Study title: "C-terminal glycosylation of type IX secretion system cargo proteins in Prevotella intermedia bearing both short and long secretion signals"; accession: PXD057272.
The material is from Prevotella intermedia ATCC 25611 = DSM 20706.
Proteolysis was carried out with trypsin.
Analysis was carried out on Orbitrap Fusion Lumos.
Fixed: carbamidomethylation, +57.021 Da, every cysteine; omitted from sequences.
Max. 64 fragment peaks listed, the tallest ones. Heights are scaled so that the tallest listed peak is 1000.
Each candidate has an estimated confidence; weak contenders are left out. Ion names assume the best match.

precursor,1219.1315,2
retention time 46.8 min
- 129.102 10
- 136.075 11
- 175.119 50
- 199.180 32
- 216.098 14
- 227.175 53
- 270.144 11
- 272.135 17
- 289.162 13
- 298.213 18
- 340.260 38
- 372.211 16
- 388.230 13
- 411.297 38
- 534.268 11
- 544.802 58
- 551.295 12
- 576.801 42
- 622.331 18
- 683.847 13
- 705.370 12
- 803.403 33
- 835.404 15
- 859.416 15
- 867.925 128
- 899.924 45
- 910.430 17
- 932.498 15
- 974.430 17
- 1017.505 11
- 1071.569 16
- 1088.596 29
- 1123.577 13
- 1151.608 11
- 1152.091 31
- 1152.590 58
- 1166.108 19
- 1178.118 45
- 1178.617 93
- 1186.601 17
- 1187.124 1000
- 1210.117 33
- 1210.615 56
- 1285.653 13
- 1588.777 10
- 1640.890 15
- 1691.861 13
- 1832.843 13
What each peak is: 175.119 y(1) +R; 289.162 y(2) +N; 388.230 y(3) +V; 551.295 y(4) +Y; 622.331 y(5) +A; 1152.590 y(9); 683.847 y(11)²⁺ +VD; 835.404 y(14)²⁺ +SSE; 899.924 y(15)²⁺ +E; 227.175 b(2) +LI; 340.260 b(3) +I; 411.297 b(4) +A; 1285.653 b(12); 272.135 y(2)-NH3; 534.268 y(4)-NH3; 705.370 y(6)-CH4SO; 932.498 y(8)-CH4SO; 1088.596 y(9)-CH4SO; 803.403 y(14)-CH4SO²⁺; 867.925 y(15)-CH4SO²⁺; 199.180 a(2); 1187.124 p-CH4SO²⁺; 1210.117 p-H2O²⁺; 1210.615 p-NH3²⁺; 298.213 internal IIA; 136.075 immonium Y
Proposed sequence: LIIALDESSEVDRNLM[+15.9949]AYVNR (good)
PTMs: oxidation on M16
Molecular formula: C104H173N29O36S
Error: +6.8 ppm